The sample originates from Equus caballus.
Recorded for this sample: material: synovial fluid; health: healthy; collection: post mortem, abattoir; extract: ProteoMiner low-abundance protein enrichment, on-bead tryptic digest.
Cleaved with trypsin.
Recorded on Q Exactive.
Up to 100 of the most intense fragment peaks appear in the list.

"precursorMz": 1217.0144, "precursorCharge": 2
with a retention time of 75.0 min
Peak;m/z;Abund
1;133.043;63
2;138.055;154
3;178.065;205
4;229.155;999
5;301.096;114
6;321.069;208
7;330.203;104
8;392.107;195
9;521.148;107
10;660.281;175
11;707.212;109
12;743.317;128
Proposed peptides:
1. C[Carbamidomethyl]C[Carbamidomethyl]AEADPPAC[Carbamidomethyl]YATVFDQFTPL (confidence 0.90)
Modifications: carbamidomethylation on C1, carbamidomethylation on C2 and carbamidomethylation on C10
Cleavages seen: 6 of 20
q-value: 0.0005
Taxon: Equus caballus
Precursor neutral mass: 2432.014 Da
Labelled peaks:
ion	m/z
y2	229.16
b2	321.07
b3	392.11
PPAC[Carbamidomethyl]YA internal	660.28
b6	707.21
b4	521.15
y3	330.20
a1	133.04